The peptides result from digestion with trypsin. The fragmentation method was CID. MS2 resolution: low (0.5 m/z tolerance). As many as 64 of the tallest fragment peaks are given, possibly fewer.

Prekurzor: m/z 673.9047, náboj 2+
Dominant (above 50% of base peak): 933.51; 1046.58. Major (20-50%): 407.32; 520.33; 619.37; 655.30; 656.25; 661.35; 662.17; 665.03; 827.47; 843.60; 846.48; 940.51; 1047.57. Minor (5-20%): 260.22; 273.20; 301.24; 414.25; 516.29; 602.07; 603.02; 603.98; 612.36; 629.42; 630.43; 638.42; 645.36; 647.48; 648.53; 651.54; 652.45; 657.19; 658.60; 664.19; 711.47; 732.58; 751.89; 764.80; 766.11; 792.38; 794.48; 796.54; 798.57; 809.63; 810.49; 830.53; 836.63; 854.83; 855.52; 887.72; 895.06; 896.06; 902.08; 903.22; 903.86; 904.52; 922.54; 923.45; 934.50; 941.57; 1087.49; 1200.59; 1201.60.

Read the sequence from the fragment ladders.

With a charge of 2+, the precursor at m/z 673.9047 amounts to 1345.795 Da as a neutral molecule.

The y series goes from the C-terminus, and its starting value is water plus a proton (19.018):
y2 260.22: +241.20 = a gap that may be K/Q + L/I (this step gives no order)
y3 407.32: +147.10 = F
y4 520.33: +113.01 = L/I
y5 619.37: +99.04 = V
y6 732.58: +113.21 = L/I
y7 846.48: +113.90 = N
y8 933.51: +87.03 = S
y9 1046.58: +113.07 = L/I
Final y -> MH+: 300.22 = a gap that may be H + Y, or N + W (this step gives no order)

Start at 1.007 (a proton) and follow the b series from the N-terminus:
b? 301.24: +300.23 = a gap that may be H + Y, or N + W (this step gives no order)
b? 414.25: +113.01 = L/I
b? 827.47: +413.22 = a gap (residues unknown)
b? 940.51: +113.04 = L/I
b? 1087.49: +146.98 = F
b? 1200.59: +113.10 = L/I
From the last b ion to the whole peptide (MH+, less water): 128.20 = K/Q

Combined: {300.23}LSNLVLFL(K/Q). These steps give only the mass of each gap. Any L could be I.

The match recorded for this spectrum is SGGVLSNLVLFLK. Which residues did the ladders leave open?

Gap 300.23 -> SGGV (300.143)
The whole peptide comes to 1345.797 Da, against 1345.795 measured.

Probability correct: 99%
Matched peaks: 1046.58 = y9, 933.51 = y8, 520.33 = y4, 665.03 = prec-H2O++, 407.32 = y3, 846.48 = y7, 940.51 = b10, 827.47 = b9, 1047.57 = y9 isotope, 619.37 = y5, 1087.49 = b11, 301.24 = b4, 1200.59 = b12, 273.20 = a4, 810.49 = b9-NH3, 414.25 = b5, 934.50 = y8 isotope, 732.58 = y6, 260.22 = y2, 923.45 = b10-NH3, 941.57 = b10 isotope, 602.07 = y11++, 1201.60 = b12 isotope, 922.54 = b10-H2O